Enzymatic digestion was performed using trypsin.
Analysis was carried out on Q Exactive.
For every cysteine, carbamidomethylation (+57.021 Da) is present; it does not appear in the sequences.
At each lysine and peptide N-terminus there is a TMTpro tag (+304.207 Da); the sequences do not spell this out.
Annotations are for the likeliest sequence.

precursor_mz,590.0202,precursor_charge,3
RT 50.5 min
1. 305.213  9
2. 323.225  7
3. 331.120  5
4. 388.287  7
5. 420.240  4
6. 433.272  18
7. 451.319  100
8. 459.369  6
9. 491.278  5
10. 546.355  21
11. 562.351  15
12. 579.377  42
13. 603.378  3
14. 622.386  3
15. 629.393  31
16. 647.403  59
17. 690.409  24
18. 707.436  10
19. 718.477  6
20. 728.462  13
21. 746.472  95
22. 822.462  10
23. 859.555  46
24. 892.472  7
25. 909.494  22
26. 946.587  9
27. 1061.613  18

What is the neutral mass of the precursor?
From (m/z − 1.00728) × 3 we get 1767.039 Da.

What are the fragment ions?
305.213 (tag ion), 433.272 (b1), 451.319 (y1), 546.355 (b2), 562.351 (y2-NH3), 579.377 (y2), 629.393 (b3-H2O), 647.403 (b3), 690.409 (y3-NH3), 707.436 (y3), 718.477 (a4), 728.462 (b4-H2O), 746.472 (b4), 822.462 (y4), 859.555 (b5), 892.472 (y5-NH3), 909.494 (y5), 946.587 (b6), 1061.613 (b7)

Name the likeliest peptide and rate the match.
QLTVLSDQQK - 99%

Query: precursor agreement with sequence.
Computed m/z 590.0202, giving 0.0 ppm error.

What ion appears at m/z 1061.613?
The peak at m/z 1061.613 comes from b7, that is, the first 7 residues (QLTVLSD), charge 1+.

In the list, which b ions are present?
b1, b2, b3, b4, b5, b6 and b7.

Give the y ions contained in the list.
y1, y2, y3, y4 and y5.